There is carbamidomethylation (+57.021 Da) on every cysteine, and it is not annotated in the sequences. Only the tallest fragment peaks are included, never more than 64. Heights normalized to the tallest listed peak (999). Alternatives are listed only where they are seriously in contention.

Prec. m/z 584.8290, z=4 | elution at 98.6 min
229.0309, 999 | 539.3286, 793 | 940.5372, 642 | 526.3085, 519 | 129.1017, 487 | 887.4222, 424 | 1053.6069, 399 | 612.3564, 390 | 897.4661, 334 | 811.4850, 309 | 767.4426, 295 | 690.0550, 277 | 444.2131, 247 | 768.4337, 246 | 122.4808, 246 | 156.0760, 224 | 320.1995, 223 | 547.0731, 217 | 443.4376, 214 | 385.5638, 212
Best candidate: KREATADDLIKVVEELTRIH (prob. 0.90)
Mods: none
Calculated monoisotopic mass: 2335.2860 Da
Error: +0.4 ppm
Cleavages seen: 7 of 19
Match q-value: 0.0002
Source protein: DNA damage-binding protein 1 (DDB1, Q16531)
Species: Homo sapiens
Observed mass: 2335.287 Da
Assignments:
  156.0760 y1
  526.3085 y4
  320.1995 y5²⁺
  768.4337 y6
  612.3564 y10²⁺
  887.4222 b8
  444.2131 b8²⁺
  690.0550 b18³⁺

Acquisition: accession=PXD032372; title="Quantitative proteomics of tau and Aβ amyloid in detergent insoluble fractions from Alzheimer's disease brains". Taxon: Homo sapiens. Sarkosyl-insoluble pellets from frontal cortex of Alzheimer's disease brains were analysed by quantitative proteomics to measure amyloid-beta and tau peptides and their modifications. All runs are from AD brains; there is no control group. The sample: material: frontal cortex; clinical group: Alzheimer's disease. The proteins were cleaved with Lys-N. The peptide ions were fragmented by HCD; the mass spectrometer was Orbitrap Eclipse.